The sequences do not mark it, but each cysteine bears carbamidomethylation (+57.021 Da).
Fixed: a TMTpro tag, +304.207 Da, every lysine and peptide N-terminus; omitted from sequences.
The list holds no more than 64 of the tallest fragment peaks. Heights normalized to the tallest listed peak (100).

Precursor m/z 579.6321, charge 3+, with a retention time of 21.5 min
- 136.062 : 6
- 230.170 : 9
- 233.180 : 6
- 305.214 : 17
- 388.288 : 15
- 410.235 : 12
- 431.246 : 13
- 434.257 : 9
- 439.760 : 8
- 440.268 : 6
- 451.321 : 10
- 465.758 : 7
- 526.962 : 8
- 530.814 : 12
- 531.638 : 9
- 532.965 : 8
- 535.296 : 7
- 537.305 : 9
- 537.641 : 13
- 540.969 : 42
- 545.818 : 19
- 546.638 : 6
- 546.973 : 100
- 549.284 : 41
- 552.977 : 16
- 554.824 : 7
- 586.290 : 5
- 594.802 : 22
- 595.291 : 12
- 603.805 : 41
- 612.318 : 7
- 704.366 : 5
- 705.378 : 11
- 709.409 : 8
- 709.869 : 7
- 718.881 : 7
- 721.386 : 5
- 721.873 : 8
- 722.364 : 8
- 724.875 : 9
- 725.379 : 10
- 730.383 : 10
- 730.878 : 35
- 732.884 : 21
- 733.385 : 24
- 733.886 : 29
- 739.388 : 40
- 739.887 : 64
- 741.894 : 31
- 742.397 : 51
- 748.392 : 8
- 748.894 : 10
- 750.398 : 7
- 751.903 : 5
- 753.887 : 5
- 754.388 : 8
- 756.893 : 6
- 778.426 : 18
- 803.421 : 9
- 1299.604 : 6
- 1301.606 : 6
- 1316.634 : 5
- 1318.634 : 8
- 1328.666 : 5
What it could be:
#1 EDRRS(+79.97)EEK | near certain, 99%
Calculated mass: 1735.8751 Da
Precursor mass error: -0.4 ppm
Intensity explained: 28%
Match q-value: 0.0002
Assigned peaks:
whole tag 305.214
b(4) 2+ 431.246
b(1) 434.257
y(1) 451.321
b(5)-H3PO4 2+ 465.758
y(6)-H3PO4 2+ 545.818
prec-H3PO4 3+ 546.973
b(2) 549.284
y(6)-NH3 2+ 586.290
y(6) 2+ 594.802
b(3) 705.378
y(3) 709.409
y(4)-H3PO4 778.426

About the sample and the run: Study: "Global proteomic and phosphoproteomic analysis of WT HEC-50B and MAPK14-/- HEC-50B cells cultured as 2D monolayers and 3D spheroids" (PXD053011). Organism(s): Homo sapiens. Sample details: strain: HEC-50B; material: cells; time: 12 days culture; extract: phosphopeptides (Fe-NTA enrichment); mixed conditions: wild type and MAPK14 knockout, 2D monolayer and 3D spheroid; fraction: 4. Protein cleavage by trypsin. Instrument: Orbitrap Exploris 480, HCD.